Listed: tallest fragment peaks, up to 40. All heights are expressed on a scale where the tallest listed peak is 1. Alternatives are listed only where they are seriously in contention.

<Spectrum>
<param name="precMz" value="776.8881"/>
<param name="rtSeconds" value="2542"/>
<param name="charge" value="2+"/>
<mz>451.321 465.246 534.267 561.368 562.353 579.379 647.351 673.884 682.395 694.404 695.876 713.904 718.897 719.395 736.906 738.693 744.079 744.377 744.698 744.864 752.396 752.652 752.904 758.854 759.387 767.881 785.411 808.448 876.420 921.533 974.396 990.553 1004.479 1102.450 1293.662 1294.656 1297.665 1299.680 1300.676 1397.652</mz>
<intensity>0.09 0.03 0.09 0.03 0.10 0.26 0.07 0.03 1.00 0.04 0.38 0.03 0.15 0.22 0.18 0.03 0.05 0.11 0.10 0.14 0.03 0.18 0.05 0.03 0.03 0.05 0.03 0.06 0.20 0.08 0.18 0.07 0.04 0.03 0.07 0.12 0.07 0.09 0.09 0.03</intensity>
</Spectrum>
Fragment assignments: 451.321 = y_1, 465.246 = b_1, 534.267 = b_2-H3PO4, 561.368 = y_2-H2O, 562.353 = y_2-NH3, 579.379 = y_2, 647.351 = b_3-H3PO4, 694.404 = y_3, 767.881 = precursor-H2O^2, 808.448 = y_4, 876.420 = b_5-H3PO4, 921.533 = y_5, 974.396 = b_5, 990.553 = y_6-H3PO4, 1004.479 = b_6-H3PO4, 1102.450 = b_6
Plausible peptides: {"(+304.21)-C(+57.02)S(+79.97)INDQK(+304.21)": "confident"}
Chemical formula: C49[13C]14H108N13[15N]4O23PS | Monoisotopic mass: 1551.7613 Da | Bond coverage: 6 of 6 | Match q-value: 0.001 | Protein's organism: Plasmodium falciparum

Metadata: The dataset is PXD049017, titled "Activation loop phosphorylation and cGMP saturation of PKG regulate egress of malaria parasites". Taxonomy: Plasmodium falciparum 3D7. Conditions of this sample: strain: 3D7; material: schizonts; treatment: compound 2 for 2 h then washout for 15 min; extract: phosphopeptides (SMOAC TiO2 and Fe-NTA), high pH reversed-phase fraction; tmt mix: PKG-GFP control, pkg T695A and pkg T695E lines (rapamycin treated), 3 biological x 2 technical replicates; fraction: 4. Peptides were produced with trypsin as the protease. MS/MS on Orbitrap Eclipse, fragmentation by CID.